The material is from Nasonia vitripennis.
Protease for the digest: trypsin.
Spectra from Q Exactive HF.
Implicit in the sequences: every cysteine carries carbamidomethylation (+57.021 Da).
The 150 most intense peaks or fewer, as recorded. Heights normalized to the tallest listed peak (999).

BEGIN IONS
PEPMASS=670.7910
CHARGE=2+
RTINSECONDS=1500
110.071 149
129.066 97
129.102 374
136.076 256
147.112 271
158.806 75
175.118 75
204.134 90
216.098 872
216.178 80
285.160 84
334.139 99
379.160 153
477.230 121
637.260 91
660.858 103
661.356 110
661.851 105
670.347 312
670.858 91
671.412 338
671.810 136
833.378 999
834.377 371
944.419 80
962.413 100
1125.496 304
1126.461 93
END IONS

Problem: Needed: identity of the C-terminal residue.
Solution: K, lysine.

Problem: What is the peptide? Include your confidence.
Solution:
  TNYEPVCGTDGK (99%)

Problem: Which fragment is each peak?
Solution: 147.112 [y1]; 204.134 [y2]; 477.230 [y5]; 637.260 [y6]; 833.378 [y8]; 962.413 [y9]; 1125.496 [y10]; 216.098 [b2]; 379.160 [b3]; 129.102 [y1-18]; 944.419 [y9-18]; 136.076 [imm Y]; 834.377 [y8 M+1]

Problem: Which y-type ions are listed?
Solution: y1, y2, y5, y6, y8, y9 and y10.